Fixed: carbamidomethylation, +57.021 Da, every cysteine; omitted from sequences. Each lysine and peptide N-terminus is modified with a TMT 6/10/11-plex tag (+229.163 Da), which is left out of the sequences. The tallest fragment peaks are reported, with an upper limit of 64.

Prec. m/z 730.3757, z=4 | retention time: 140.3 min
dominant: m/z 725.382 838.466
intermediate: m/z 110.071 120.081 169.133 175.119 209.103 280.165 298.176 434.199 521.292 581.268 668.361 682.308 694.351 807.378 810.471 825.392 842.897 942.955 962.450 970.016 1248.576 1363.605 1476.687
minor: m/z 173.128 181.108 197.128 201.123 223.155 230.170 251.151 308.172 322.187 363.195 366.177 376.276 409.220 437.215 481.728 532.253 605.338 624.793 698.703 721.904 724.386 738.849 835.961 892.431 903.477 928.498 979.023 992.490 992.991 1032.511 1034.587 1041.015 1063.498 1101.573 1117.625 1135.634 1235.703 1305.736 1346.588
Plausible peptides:
  YGAFGLPVTVAHLDGQTHMLFGSDR (0.99)
Mods: only the fixed ones; Molecular formula: C129[13C]4H201N34[15N]O37S; Calculated mass: 2917.4748 Da; Intensity explained: 97%; Backbone bonds with an ion: 19 of 24; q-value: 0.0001; Protein: DSBA-like thioredoxin domain-containing protein (GSTK1, A0ABI7Y9V5); Position in protein: 178-202; Measured neutral mass: 2917.474 Da
Identified fragments:
imm(H) 110.071
imm(F) 120.081
PV-CO internal 169.133
VT-CO internal 173.128
y1 175.119
AH-CO internal 181.108
PV internal 197.128
VT internal 201.123
AH internal 209.103
HL-CO internal 223.155
tag ion 230.170
HL internal 251.151
PVT-H2O internal 280.165
PVT internal 298.176
VAH internal 308.172
AHL internal 322.187
HLD internal 366.177
TVAH internal 409.220
y4 434.199
AHLD internal 437.215
y8^2+ 481.728
b3 521.292
y9^2+ 532.253
y5 581.268
PVTVAH internal 605.338
y11^2+ 624.793
b4 668.361
y12^2+ 682.308
y6 694.351
b18^3+ 698.703
b12^2+ 721.904
b5 725.382
y13^2+ 738.849
y14^2+ 807.378
a6 810.471
y7 825.392
b14^2+ 835.961
b6 838.466
y15^2+ 842.897
y16^2+ 892.431
b16^2+ 928.498
y17^2+ 942.955
y8 962.450
b17-H2O^2+ 970.016
b17^2+ 979.023
y18^2+ 992.490
y18^2+ isotope 992.991
y19-NH3^2+ 1032.511
b8 1034.587
y19^2+ 1041.015
y9 1063.498
b9-H2O 1117.625
b9 1135.634
y11 1248.576
b11 1305.736
y12-NH3 1346.588
y12 1363.605
y13 1476.687

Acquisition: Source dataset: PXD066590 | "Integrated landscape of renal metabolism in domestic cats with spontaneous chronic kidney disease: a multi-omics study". Organism of origin: Felis catus. Conditions of this sample: material: kidney medulla. Proteins were cut into peptides with trypsin. Data were collected on Orbitrap Fusion Lumos.